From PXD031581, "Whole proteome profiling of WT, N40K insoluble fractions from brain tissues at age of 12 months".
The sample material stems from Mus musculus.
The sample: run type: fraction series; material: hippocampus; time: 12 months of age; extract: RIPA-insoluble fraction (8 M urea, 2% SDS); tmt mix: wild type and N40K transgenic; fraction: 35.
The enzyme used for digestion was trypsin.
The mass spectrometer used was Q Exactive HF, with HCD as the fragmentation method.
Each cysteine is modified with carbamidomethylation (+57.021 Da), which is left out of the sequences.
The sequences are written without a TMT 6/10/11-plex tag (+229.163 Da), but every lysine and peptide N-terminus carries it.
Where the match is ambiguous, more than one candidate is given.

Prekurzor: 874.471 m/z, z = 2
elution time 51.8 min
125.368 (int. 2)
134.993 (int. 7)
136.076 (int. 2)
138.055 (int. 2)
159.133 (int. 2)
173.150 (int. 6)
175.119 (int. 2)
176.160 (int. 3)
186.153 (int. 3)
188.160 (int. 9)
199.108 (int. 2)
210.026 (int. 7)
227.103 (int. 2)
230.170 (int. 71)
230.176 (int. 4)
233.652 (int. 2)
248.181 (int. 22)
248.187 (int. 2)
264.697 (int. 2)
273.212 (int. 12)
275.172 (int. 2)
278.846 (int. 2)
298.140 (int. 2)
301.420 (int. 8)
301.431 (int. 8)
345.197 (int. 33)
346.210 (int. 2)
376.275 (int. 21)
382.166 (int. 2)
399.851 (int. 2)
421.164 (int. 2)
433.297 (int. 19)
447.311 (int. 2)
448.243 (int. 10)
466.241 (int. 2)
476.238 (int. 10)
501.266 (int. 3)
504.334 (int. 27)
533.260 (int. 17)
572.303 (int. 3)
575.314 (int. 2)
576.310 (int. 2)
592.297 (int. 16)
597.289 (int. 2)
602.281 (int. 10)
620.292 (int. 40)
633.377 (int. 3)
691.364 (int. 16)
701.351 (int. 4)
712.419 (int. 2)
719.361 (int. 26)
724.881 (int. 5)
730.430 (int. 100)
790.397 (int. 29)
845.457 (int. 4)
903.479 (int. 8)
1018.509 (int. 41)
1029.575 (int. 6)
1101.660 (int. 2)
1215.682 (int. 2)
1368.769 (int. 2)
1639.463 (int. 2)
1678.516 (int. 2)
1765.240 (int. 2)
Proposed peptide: DMGSVALDPEAGK, secure
Modified residues: only the fixed ones | Elemental formula: C69[13C]8H128N16[15N]2O25S | Calculated monoisotopic mass: 1746.9228 Da | Cleavages seen: 12 of 12 | Taxon: Mus musculus | Neutral mass: 1746.927 Da
Ion assignments:
y5+: 730.430
whole tag: 230.170
b8+: 1018.509
b4+: 620.292
b1+: 345.197
b6+: 790.397
y3+: 504.334
b5+: 719.361
y1+: 376.275
y2+: 433.297
b3+: 533.260
a5+: 691.364
a4+: 592.297
b2+: 476.238
a2+: 448.243
b4-H2O+: 602.281
b7+: 903.479
y8+: 1029.575
y6+: 845.457
b5-H2O+: 701.351
y4+: 633.377
y5-H2O+: 712.419
y10+: 1215.682
internal PEA: 298.140
internal PE: 227.103
internal PE-CO: 199.108